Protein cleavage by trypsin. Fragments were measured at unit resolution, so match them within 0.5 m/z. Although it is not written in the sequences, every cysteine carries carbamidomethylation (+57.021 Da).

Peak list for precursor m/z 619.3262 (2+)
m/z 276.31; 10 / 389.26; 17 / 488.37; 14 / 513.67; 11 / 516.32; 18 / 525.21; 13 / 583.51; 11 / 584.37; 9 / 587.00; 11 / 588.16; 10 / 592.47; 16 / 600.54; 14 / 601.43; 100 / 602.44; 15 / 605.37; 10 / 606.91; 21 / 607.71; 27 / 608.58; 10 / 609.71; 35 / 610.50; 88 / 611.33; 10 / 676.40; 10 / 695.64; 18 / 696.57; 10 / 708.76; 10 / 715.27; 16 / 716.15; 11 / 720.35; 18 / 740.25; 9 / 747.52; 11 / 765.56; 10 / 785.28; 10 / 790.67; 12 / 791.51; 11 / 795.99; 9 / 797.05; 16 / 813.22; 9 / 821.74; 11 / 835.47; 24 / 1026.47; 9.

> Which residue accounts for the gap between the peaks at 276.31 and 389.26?
A residue mass of 113.08, that of leucine or isoleucine (L/I), matches the observed gap of 112.95.

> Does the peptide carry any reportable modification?
The answer is no.

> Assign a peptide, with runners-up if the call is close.
1. STTLDTMVITR (0.99)

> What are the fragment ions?
276.31: y2
389.26: y3
488.37: y4
601.43: b6-H2O or y5-H2O
610.50: p-H2O(2+)
720.35: y6
835.47: y7

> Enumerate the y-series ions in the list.
y2, y3, y4, y6 and y7.

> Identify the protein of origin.
Allene oxide synthase-lipoxygenase protein (A0A8W8HTX3), residues 587 to 597; it is shared, with other genes numbering 7.